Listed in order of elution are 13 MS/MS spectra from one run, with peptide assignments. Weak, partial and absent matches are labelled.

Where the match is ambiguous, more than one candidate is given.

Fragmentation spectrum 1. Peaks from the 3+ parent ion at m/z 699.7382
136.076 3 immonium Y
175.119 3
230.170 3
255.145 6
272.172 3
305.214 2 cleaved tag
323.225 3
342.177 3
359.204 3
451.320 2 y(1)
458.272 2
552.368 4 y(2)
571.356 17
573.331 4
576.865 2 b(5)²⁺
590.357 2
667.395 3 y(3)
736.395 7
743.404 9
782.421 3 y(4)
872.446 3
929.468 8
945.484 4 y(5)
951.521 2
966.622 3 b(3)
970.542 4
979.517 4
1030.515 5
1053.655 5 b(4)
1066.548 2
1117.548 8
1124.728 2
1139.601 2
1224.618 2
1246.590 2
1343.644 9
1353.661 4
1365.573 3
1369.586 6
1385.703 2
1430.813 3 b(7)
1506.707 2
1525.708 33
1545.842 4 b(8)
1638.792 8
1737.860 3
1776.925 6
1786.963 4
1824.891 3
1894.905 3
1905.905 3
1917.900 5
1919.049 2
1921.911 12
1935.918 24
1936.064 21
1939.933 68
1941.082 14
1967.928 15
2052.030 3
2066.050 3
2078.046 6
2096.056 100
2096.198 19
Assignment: [+304.2071]-K[+304.2071]TQSVYDDTK[+304.2071], 90%
Precursor mass error: -0.4 ppm
Backbone bonds with an ion: 7 of 9
Peptide ends: one end was not made by the enzyme

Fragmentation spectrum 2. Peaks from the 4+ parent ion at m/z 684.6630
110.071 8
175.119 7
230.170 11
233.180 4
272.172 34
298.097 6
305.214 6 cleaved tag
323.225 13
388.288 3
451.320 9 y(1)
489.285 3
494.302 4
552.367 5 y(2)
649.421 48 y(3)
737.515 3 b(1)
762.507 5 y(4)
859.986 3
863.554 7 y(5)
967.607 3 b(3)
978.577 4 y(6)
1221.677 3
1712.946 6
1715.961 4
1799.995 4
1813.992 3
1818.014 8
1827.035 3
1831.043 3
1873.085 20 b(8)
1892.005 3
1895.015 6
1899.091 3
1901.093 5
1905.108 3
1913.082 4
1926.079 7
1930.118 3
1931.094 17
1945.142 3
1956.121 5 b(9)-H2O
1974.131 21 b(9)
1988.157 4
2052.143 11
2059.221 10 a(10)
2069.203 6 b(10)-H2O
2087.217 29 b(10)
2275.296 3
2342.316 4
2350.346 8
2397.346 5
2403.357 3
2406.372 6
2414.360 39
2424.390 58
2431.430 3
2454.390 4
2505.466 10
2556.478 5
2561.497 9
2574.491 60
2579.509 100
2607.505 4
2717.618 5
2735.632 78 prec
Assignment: [+304.2071]-K[+304.2071]TETQEK[+304.2071]N[+0.9840]TLPTK[+304.2071], 99%
Precursor mass error: +0.2 ppm
Backbone bonds with an ion: 8 of 12
Protein: Thymosin beta-10 (Tmsb10, P63312)

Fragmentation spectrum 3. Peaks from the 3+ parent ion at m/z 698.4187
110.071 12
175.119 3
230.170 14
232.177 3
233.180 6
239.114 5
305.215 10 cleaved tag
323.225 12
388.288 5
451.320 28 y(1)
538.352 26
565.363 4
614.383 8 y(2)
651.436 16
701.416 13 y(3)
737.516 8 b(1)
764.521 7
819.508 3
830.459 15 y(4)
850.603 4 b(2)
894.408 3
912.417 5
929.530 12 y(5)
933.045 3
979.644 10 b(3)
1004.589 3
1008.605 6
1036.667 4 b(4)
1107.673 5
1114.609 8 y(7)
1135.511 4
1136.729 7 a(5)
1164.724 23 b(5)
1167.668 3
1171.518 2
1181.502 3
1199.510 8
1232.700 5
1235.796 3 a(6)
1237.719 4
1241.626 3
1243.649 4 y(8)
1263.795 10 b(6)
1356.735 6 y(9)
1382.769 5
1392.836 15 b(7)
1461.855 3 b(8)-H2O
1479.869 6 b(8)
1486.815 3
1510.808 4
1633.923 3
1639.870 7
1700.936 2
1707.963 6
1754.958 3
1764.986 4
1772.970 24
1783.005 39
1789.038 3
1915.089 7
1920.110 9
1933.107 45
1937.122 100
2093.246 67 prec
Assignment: [+304.2071]-K[+304.2071]LEGQVESYK[+304.2071], 99%
Precursor mass error: -0.3 ppm
Backbone bonds with an ion: 9 of 9
Peptide ends: one end was not made by the enzyme

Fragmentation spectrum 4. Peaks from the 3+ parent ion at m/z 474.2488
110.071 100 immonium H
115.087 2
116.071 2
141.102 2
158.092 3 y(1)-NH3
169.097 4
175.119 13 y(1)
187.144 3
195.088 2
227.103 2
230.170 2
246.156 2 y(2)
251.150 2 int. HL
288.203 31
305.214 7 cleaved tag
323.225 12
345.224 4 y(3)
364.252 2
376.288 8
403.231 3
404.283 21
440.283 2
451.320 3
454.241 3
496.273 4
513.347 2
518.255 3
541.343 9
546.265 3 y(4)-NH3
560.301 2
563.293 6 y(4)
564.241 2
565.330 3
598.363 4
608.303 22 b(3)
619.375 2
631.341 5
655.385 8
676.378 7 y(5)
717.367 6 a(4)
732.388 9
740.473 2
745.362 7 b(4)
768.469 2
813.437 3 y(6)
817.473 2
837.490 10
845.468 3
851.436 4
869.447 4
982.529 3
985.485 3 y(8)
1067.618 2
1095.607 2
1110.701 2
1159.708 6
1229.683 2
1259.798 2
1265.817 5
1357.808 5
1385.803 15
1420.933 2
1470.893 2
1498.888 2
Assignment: [+304.2071]-MGDHLW[+31.9898]VAR, 90%
Precursor mass error: -0.6 ppm
Backbone bonds with an ion: 7 of 8
Protein: Glutamine synthetase (Glul, P09606)

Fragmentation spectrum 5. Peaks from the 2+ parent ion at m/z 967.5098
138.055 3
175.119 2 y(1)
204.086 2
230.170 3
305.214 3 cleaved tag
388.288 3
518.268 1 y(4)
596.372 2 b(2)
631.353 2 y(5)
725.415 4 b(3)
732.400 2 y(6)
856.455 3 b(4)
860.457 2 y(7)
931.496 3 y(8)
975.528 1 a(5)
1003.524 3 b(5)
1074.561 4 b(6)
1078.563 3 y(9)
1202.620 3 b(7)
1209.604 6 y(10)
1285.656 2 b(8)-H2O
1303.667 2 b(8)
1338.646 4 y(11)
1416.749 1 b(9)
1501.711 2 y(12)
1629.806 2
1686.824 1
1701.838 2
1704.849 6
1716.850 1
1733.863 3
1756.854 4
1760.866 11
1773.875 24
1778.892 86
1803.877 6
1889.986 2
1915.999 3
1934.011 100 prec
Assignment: K[+304.2071]YEMFAQTLQQSR, 80% / [+304.2071]-KYEMFAQTLQQSR, 20%
Same sequence; the site is what is uncertain.
Protein: Transitional endoplasmic reticulum ATPase (Vcp, P46462)

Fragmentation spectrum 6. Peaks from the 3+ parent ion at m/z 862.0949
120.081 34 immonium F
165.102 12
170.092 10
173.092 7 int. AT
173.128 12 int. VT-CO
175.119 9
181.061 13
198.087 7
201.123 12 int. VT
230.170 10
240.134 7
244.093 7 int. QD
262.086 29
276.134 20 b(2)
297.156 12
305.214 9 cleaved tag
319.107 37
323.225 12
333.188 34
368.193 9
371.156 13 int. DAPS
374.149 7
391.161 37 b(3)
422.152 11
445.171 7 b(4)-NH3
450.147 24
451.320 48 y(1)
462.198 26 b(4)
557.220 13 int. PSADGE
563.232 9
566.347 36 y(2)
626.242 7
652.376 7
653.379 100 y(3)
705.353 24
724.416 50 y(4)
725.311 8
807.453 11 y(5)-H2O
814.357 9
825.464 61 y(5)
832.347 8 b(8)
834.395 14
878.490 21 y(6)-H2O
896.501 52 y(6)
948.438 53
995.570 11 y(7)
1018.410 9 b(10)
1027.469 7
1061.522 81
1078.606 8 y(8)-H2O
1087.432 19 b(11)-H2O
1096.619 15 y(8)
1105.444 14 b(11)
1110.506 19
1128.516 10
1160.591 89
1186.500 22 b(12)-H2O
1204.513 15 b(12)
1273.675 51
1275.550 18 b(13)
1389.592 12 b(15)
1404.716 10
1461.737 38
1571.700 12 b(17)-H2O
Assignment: FQDAPSADGESVAGGVTVATASDK[+304.2071], 99%
Precursor mass error: +0.1 ppm
Backbone bonds with an ion: 17 of 23
Protein: Calpastatin (Cast, P27321)

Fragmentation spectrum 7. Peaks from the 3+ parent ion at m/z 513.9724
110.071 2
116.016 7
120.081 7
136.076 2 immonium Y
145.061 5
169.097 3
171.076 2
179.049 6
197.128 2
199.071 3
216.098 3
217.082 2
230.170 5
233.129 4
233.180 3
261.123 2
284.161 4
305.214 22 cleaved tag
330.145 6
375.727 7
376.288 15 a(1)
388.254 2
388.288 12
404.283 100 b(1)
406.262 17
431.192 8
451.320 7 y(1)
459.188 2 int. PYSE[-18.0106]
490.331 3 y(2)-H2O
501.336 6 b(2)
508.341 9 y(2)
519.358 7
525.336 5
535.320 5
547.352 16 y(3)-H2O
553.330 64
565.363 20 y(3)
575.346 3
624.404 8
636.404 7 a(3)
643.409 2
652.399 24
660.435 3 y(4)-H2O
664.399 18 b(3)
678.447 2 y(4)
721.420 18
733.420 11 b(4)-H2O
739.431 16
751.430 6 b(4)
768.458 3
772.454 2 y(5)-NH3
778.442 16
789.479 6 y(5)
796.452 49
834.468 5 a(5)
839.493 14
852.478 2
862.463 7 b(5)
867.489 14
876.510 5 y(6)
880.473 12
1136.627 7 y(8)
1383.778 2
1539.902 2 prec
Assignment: [+304.2071]-VPYSE[-18.0106]LGGK[+304.2071], 45%

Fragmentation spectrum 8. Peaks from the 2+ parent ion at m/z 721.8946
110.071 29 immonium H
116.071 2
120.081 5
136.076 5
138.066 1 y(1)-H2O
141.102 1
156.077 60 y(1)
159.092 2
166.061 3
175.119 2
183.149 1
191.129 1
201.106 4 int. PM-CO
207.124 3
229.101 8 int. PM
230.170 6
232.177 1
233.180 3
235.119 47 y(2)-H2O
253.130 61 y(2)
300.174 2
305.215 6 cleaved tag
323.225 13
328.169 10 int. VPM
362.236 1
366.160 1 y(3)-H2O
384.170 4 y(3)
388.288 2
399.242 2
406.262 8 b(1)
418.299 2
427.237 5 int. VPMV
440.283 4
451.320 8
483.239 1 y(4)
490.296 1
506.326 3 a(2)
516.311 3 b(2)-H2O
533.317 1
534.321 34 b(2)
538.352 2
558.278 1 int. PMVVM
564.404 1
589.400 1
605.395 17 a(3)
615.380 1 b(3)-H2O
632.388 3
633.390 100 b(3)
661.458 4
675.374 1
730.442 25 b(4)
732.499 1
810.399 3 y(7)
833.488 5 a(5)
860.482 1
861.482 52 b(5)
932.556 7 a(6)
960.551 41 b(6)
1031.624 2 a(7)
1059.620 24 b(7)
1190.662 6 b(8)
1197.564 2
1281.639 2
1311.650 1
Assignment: [+304.2071]-TQVPMVVMPH, 99%
Precursor mass error: +0.0 ppm
Backbone bonds with an ion: 9 of 9
Protein: Acylamino-acid-releasing enzyme (Apeh, P13676)
Peptide ends: one end was not made by the enzyme

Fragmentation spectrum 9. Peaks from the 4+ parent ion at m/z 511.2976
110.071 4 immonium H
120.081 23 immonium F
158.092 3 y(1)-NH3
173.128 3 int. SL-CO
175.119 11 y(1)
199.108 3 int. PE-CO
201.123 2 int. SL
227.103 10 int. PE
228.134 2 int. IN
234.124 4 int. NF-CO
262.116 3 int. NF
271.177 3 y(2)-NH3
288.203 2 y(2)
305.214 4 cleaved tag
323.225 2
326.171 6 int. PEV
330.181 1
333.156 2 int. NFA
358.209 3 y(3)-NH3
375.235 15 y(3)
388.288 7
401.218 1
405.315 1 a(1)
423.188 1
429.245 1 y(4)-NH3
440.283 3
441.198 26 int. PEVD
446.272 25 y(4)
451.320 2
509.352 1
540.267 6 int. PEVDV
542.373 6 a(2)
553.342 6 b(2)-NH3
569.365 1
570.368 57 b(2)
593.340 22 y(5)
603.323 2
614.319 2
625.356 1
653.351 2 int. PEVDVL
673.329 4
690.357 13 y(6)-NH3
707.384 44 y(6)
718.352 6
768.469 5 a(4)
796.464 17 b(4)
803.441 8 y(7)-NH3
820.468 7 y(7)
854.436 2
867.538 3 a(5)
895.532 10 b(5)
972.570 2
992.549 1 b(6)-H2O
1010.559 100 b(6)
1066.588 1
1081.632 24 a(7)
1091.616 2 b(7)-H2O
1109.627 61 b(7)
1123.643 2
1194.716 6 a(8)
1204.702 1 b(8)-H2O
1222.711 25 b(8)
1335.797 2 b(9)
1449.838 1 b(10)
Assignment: K[+304.2071]HPEVDVLINFASLR, 98%
Precursor mass error: -1.6 ppm
Backbone bonds with an ion: 12 of 14
Protein: ATP-citrate synthase (Acly, P16638)

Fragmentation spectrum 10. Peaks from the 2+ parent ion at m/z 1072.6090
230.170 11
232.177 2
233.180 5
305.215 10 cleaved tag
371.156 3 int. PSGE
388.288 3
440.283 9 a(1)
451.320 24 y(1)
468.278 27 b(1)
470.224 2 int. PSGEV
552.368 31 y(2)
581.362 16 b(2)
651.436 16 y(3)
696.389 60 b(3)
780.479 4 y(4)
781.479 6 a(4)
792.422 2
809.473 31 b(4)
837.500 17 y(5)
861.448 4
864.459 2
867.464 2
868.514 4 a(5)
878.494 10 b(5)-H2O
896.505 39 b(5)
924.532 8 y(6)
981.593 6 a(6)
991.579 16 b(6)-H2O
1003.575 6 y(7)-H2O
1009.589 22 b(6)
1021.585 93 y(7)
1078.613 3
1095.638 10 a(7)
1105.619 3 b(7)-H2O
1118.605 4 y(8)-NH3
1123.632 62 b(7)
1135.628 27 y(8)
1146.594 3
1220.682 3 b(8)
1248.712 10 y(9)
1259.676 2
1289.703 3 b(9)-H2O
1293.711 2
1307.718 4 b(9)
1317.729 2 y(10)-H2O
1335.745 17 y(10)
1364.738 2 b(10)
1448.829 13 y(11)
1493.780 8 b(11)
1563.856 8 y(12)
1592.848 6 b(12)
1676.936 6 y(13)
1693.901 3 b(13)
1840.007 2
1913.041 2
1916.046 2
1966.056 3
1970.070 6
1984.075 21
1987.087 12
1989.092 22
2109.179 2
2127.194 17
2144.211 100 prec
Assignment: [+304.2071]-YLDLSLNPSGEVTK[+304.2071], 99%
Precursor mass error: +0.6 ppm
Backbone bonds with an ion: 13 of 13
Protein: CD166 antigen (Alcam, O35112)
Peptide ends: one end was not made by the enzyme

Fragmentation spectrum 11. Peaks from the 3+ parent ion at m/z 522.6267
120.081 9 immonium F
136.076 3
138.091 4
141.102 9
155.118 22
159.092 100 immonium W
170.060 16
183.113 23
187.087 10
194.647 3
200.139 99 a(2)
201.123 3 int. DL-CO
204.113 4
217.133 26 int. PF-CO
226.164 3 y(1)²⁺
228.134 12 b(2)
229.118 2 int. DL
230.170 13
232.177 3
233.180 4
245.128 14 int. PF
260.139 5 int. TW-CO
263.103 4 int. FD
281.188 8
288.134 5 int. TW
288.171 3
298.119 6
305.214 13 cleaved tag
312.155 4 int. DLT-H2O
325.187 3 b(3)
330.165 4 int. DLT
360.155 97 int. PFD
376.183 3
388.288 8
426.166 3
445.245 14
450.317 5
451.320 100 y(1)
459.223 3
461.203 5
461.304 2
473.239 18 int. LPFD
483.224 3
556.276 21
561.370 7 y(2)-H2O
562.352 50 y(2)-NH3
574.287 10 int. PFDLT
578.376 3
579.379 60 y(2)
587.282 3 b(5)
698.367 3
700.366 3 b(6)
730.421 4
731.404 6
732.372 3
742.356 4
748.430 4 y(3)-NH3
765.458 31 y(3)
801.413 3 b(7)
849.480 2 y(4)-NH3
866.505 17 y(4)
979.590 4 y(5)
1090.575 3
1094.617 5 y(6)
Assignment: NLPFDLTWQK[+304.2071], 99%
Precursor mass error: +0.5 ppm
Backbone bonds with an ion: 8 of 9

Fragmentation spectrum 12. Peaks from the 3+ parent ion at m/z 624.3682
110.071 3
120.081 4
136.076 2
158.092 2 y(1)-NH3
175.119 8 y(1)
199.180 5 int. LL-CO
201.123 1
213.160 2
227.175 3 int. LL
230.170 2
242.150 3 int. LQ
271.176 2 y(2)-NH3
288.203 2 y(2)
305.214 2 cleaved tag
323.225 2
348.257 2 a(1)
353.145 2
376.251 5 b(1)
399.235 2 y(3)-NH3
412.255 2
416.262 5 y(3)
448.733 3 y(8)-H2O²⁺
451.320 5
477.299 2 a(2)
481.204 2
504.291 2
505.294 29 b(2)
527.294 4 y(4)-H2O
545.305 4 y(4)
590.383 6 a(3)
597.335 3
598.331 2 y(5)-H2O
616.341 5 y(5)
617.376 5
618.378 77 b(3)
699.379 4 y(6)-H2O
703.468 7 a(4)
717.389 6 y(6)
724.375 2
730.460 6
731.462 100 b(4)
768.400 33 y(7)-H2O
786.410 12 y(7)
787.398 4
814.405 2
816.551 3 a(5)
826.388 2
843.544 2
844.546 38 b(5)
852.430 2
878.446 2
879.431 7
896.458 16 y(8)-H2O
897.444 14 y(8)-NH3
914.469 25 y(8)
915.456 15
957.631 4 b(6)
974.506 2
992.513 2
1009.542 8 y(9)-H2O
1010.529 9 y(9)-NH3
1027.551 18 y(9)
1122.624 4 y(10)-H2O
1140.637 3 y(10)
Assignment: [+304.2071]-AELLLLQS[-18.0106]TAEQLR, 80% / [+304.2071]-AELLLLQST[-18.0106]AEQLR, 5%
Same sequence; the site is what is uncertain.
Protein: Neuronal pentraxin receptor (Nptxr, O35764)

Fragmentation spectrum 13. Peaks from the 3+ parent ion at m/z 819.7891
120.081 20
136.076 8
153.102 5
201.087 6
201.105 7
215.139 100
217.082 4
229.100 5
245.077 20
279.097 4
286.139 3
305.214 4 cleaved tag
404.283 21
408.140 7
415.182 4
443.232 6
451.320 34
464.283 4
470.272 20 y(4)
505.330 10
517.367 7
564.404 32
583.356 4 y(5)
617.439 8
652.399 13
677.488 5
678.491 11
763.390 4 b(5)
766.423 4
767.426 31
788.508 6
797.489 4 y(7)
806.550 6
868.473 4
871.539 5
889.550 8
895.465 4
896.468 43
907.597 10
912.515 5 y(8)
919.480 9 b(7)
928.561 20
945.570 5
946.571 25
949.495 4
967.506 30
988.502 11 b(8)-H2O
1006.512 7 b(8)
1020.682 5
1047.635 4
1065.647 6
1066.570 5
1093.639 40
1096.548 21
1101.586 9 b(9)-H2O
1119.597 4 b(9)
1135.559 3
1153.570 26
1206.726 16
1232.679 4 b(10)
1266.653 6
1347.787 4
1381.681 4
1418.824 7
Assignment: [+304.2071]-EGNASGVSLLEALDTILPPTR, 90%
Precursor mass error: +0.3 ppm
Backbone bonds with an ion: 9 of 20

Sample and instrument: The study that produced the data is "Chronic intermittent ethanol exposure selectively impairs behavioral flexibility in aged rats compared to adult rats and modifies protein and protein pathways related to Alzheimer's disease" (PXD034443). The sample derives from Rattus norvegicus. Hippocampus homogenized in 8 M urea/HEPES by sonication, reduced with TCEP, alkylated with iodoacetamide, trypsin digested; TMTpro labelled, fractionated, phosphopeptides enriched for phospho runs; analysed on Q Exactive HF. Peptides were generated by digestion with trypsin. Measured on Q Exactive HF.